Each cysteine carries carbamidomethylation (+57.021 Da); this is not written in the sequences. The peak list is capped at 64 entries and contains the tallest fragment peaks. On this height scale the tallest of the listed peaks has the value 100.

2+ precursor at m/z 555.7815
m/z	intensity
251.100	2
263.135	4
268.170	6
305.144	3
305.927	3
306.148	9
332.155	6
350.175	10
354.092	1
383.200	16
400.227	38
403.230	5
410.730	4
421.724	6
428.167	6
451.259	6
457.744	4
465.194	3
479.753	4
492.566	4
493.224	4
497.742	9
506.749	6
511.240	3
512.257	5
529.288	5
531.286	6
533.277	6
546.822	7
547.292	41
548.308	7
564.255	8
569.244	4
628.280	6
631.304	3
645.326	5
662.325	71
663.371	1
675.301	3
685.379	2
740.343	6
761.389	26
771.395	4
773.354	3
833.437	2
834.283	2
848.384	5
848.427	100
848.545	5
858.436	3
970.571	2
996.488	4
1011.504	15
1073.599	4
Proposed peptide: VYSVDFPGAR, 99%
Modified residues: none
Mass error: -1.9 ppm
Explained intensity: 67%
Cleavages seen: 6 of 9
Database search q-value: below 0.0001
Protein match: Uncharacterized protein (CCNA_01801, A0A0H3CAC3)
Location: 52-61
Observed mass: 1109.548 Da
Fragment annotation: 400.23 y4, 547.29 y5, 662.33 y6, 761.39 y7, 848.43 y8, 1011.50 y9, 263.14 b2, 350.18 b3, 564.26 b5, 383.20 y4-NH3, 497.74 y9-NH3++, 332.16 b3-H2O, 251.10 internal YS, 465.19 internal YSVD

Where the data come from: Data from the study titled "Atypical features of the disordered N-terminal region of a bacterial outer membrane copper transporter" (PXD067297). This one is from Caulobacter vibrioides NA1000. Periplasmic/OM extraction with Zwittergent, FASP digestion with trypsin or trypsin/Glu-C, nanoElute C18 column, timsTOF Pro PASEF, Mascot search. Sample details: strain: NA1000; medium: PYE. Digestion: trypsin. Recorded on timsTOF Pro.